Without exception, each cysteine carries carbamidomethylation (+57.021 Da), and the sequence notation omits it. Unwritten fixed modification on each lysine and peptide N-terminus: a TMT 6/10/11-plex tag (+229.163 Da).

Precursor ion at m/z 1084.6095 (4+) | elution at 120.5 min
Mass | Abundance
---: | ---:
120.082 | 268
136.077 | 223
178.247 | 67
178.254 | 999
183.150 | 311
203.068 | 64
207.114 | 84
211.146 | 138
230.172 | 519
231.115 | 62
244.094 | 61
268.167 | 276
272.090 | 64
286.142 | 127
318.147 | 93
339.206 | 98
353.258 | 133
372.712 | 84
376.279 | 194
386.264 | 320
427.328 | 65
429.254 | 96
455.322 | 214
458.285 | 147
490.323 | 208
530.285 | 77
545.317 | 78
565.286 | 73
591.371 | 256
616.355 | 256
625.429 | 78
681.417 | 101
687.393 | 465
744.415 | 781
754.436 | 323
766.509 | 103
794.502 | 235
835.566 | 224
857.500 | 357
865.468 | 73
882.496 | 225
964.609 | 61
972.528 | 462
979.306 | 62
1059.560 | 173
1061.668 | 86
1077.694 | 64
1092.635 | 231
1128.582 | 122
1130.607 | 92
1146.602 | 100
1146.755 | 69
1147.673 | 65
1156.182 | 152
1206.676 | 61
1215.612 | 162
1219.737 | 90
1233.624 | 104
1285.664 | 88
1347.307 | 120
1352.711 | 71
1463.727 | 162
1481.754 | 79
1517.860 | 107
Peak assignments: 376.279 = y1, 490.323 = y2, 591.371 = y3, 754.436 = y4, 882.496 = y5, 1092.635 = y7, 1206.676 = y8, 1517.860 = y11, 1156.182 = y16++, 458.285 = b2, 545.317 = b3, 616.355 = b4, 687.393 = b5, 744.415 = b6, 857.500 = b7, 972.528 = b8, 1059.560 = b9, 1146.602 = b10, 1233.624 = b11, 1481.754 = b13, 865.468 = y5-NH3, 1147.673 = y16-NH3++, 1128.582 = b10-H2O, 1215.612 = b11-H2O, 1463.727 = b13-H2O, 183.150 = internal-PI-CO, 203.068 = internal-DS, 211.146 = internal-PI, 268.167 = internal-PIG, 286.142 = internal-GID, 339.206 = internal-PIQ, 427.328 = internal-PK-CO, 455.322 = internal-PK, 625.429 = internal-GIPK, 681.417 = internal-PKPE, 794.502 = internal-PKPEL, 835.566 = internal-PIGIPK, 120.082 = imm. F, 136.077 = imm. Y, 230.172 = whole tag
Assignment: LDSAAGIDSSSFTYPIGIPKPELPLTNPIQYTNK (confidence 99%)
Modifications: only the fixed ones; Elemental formula: C190[13C]12H319N42[15N]3O59; Calculated monoisotopic mass: 4334.3658 Da; Precursor error: +9.9 ppm; Intensity explained: 73%; Bonds covered: 20 of 33; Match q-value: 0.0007; Taxon: Desulfitobacterium hafniense; Measured neutral mass: 4334.409 Da; Order not shown by the fragments: L1-D2, F12-T13, Y14-I18, P19-L23, P24-T26, P28-I29

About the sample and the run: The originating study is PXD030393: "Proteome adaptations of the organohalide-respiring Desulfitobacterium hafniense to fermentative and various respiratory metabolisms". This one is from Desulfitobacterium hafniense DCB-2. Sample conditions: strain: DCB-2; material: cells; extract: OFF-Gel peptide fraction; fraction: 02. Enzymatic digestion was performed using trypsin. Acquisition details: instrument Orbitrap Fusion Lumos, fragmentation HCD.